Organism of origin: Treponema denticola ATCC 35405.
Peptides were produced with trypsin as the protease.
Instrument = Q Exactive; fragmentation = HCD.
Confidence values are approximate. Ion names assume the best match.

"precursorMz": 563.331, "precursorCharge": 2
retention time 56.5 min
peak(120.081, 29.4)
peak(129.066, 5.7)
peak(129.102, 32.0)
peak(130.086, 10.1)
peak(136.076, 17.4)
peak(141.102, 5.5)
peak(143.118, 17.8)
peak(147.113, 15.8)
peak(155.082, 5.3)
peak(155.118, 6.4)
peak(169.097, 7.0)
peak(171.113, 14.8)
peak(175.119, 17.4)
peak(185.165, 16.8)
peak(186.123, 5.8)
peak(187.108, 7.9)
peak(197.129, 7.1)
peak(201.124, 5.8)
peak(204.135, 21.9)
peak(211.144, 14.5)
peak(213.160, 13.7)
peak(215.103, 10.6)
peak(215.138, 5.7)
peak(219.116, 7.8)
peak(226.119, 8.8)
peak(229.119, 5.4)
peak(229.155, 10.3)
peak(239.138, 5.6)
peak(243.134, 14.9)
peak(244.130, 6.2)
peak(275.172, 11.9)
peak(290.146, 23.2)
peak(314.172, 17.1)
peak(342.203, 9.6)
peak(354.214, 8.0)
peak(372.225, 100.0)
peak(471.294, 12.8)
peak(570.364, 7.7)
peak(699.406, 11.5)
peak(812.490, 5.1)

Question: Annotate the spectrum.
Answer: y1 +K = 147.113; y2 +G = 204.135; y3 +A = 275.172; y4 +P = 372.225; y5 +V = 471.294; y6 +V = 570.364; y7 +E = 699.406; y8 +L = 812.490; b2 +VA = 171.113; b3 +E[+14.0157] = 314.172; y1-H2O = 129.102; y1-NH3 = 130.086; y2-H2O = 186.123; y2-NH3 = 187.108; y4-H2O = 354.214; a2 = 143.118; int(AG) = 129.066; int(PA-CO) = 141.102; int(PA) = 169.097; int(VP) = 197.129; int(EV-CO) = 201.124; int(AE[+14.0157]) = 215.103; int(LE-CO) = 215.138; int(PAG) = 226.119; int(EV) = 229.119; int(LE) = 243.134; int(LEV) = 342.203

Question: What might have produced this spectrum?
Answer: VAE[+14.0157]LEVVPAGK [fairly confident]

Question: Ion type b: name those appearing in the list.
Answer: b2 and b3.

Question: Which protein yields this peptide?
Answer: M18 family aminopeptidase (TDE_2589, Q73K28), residues 242 to 252.

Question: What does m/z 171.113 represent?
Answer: The peak at m/z 171.113 is b2: the first 2 residues (VA), charge 1+.